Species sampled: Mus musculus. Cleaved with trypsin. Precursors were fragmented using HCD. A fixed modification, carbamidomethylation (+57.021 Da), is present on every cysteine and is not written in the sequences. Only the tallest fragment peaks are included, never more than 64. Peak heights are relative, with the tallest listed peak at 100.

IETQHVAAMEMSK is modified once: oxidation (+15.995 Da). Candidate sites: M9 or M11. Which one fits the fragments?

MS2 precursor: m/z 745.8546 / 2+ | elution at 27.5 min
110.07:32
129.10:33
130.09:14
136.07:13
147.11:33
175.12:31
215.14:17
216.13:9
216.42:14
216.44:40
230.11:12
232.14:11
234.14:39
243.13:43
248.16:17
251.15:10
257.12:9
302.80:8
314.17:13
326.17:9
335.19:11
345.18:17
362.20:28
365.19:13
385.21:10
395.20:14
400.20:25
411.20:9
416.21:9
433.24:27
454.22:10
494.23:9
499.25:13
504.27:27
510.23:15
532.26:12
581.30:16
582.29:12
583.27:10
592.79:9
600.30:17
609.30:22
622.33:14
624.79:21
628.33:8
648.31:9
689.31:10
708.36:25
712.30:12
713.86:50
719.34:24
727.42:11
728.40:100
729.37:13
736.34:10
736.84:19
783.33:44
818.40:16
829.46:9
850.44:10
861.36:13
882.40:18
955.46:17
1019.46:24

M9, not M11, is consistent with y3 at 365.19 and y4 at 494.23. Site: M9. Peptide: IETQHVAAM[+15.9949]EMSK.

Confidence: 0.99
Ion assignments: 713.86 (parent-CH4SO++); 783.33 (y7); 243.13 (b2); 234.14 (y2); 147.11 (y1); 129.10 (y1-H2O); 110.07 (imm H); 708.36 (b6); 719.34 (y7-CH4SO); 1019.46 (y9); 609.30 (b5); 624.79 (y11++); 736.84 (parent-H2O++); 882.40 (y8); 215.14 (a2); 955.46 (y9-CH4SO); 818.40 (y8-CH4SO); 581.30 (a5); 510.23 (y9++); 130.09 (y1-NH3); 365.19 (y3); 712.30 (y6); 454.22 (b4-H2O); 689.31 (y12++); 850.44 (b8); 216.13 (y2-H2O); 592.79 (y11-CH4SO++); 494.23 (y4); 326.17 (b3-H2O)